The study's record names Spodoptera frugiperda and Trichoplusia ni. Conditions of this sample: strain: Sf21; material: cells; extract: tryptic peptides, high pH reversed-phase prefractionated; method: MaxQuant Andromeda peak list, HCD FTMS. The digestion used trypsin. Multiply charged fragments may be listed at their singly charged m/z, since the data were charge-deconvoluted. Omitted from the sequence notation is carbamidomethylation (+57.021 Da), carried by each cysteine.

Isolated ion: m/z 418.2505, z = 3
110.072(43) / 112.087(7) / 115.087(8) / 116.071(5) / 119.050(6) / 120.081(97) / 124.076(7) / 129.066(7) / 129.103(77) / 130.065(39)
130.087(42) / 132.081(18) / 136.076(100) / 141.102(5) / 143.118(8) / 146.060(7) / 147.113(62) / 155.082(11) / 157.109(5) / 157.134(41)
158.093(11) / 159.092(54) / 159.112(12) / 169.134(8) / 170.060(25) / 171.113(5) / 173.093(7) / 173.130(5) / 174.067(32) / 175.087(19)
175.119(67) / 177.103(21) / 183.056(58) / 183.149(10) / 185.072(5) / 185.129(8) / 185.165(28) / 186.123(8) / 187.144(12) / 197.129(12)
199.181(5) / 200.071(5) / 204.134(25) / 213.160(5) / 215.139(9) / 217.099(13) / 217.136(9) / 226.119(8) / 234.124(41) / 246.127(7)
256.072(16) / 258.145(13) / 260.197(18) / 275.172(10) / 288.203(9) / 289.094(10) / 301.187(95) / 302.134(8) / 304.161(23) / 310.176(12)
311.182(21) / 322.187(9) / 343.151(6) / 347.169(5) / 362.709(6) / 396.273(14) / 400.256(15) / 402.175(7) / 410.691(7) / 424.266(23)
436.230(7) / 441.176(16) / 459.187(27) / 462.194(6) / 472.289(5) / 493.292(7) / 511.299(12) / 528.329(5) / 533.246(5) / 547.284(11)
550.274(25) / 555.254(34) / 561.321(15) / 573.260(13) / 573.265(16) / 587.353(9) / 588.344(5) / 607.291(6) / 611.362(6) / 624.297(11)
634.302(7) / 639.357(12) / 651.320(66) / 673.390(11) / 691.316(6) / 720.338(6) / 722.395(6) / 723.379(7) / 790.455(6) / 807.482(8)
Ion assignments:
imm(R-NH3) 112.087
y1-H2O 129.103
y1-NH3 130.087
y1 147.113
y2-H2O 186.123
y2 204.134
y3 301.187
b3 311.182
a4 396.273
y4 400.256
b4 424.266
b5-H2O 493.292
b5 511.299
a6 611.362
b6 639.357
b7-H2O 722.395
b7-NH3 723.379
Suggested sequence: RPGLSQTLVPGK
Probability: 0.99
Chemical formula: C55H97N17O16
Explained intensity: 24%
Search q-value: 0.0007
Observed mass: 1251.730 Da
Stretches of unproven order: R1-G3, T7-L8